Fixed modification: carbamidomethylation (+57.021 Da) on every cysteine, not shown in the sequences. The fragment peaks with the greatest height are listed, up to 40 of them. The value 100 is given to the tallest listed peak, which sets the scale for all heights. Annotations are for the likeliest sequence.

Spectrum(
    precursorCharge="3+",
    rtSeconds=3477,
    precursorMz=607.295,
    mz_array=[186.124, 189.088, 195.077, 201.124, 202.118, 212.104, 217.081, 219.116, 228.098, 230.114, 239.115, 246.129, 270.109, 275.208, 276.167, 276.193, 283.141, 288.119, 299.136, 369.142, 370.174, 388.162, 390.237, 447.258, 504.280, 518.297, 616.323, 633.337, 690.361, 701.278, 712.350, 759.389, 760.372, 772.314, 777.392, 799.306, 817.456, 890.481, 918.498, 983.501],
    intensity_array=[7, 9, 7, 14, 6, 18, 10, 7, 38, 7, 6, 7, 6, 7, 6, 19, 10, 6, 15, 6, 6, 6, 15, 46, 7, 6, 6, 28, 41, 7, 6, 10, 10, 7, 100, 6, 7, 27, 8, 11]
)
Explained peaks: 212.104 (a2) | 390.237 (y3) | 918.498 (y8) | 275.208 (y2) | 817.456 (y7) | 369.142 (b3) | 518.297 (y4)
Hits:
* [Gln->pyro-Glu]-QQEMM[Oxidation]AALTDAIQDKK, toss-up, 50%
* [Gln->pyro-Glu]-QQEM[Oxidation]MAALTDAIQDKK, toss-up, 40%
The site of the modification is ambiguous.
Neutral mass: 1818.863 Da

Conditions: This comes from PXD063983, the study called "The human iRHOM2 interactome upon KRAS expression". Sample: Homo sapiens. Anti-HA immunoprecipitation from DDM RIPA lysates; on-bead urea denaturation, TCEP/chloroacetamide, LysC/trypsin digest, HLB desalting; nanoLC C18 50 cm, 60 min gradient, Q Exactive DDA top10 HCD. Experimental condition: material: cells (anti-HA immunoprecipitate); genotype: HA-iRhom2 wild type; treatment: KRAS G12V expression; medium: DMEM high glucose with 10% FBS; extract: anti-HA pull-down, on-bead tryptic digest. Protease for the digest: trypsin. These are HCD spectra acquired on Q Exactive.